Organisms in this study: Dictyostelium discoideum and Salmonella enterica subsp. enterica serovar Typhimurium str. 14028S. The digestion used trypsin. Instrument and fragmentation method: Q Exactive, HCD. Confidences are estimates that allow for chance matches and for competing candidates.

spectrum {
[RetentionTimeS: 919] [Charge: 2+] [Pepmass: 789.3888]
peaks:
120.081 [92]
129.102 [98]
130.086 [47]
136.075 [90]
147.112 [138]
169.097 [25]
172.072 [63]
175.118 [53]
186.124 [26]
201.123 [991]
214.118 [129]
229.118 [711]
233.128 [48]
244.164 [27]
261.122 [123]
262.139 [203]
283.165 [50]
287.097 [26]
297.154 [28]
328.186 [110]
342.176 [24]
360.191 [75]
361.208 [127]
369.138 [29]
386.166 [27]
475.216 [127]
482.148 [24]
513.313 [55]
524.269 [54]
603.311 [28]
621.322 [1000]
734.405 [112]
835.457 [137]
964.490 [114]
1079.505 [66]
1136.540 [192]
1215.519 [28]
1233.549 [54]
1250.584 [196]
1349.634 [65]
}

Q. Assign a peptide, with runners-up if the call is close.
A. DIVNGDETLPYVDK
Posterior probability: 0.99

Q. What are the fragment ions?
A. y1-H2O (129.102); y1-NH3 (130.086); immonium Y (136.075); y1 (147.112); int(NG) (172.072); int(VN-CO) (186.124); a2 (201.123); int(VN) (214.118); b2 (229.118); int(PY-CO) (233.128); int(PY) (261.122); y2 (262.139); int(NGD) (287.097); b3 (328.186); int(PYV) (360.191); y3 (361.208); int(VNGD) (386.166); int(PYVD) (475.216); y4 (524.269); y5-H2O (603.311); y5 (621.322); y6 (734.405); y7 (835.457); y8 (964.490); y10 (1136.540); y11-NH3 (1233.549); y11 (1250.584)

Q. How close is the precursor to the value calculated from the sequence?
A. From the calculated m/z, 789.3883, an error of +0.6 ppm follows.

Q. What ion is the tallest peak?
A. m/z 621.322 is identified as y5, representing the last 5 residues (PYVDK), charge 1+.

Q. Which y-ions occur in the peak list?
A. y1, y2, y3, y4, y5, y6, y7, y8, y10 and y11.